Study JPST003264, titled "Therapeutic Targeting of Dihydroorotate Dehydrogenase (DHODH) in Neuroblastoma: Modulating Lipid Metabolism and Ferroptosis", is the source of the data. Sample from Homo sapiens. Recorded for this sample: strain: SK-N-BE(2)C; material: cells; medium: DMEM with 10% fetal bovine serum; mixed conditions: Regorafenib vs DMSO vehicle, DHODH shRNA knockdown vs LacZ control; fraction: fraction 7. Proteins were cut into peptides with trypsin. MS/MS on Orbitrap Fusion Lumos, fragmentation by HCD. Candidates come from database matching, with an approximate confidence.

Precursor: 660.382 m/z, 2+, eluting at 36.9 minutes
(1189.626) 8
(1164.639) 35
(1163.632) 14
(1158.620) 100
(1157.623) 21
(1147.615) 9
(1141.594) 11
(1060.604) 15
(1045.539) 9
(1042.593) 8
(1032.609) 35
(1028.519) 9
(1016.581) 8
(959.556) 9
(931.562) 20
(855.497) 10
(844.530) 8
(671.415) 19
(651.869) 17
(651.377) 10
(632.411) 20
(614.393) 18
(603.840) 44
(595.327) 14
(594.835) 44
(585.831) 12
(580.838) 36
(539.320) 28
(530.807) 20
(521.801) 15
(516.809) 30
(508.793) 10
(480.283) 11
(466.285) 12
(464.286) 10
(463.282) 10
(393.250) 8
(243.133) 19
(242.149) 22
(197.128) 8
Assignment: [+304.2071]-RAVGPSSTQL
ID confidence: moderate
Observed mass: 1318.749 Da
Peak labels:
- 393.250: b(5)^2
- 959.556: b(7)
- 480.283: b(7)^2
- 1060.604: b(8)
- 530.807: b(8)^2
- 594.835: b(9)^2
- 242.149: y(2)-H2O
- 243.133: y(2)-NH3
- 614.393: b(3)-NH3
- 671.415: b(4)-NH3
- 855.497: b(6)-NH3
- 1042.593: b(8)-H2O
- 521.801: b(8)-H2O^2
- 585.831: b(9)-H2O^2
- 931.562: a(7)
- 1032.609: a(8)
- 651.377: parent-H2O^2
- 651.869: parent-NH3^2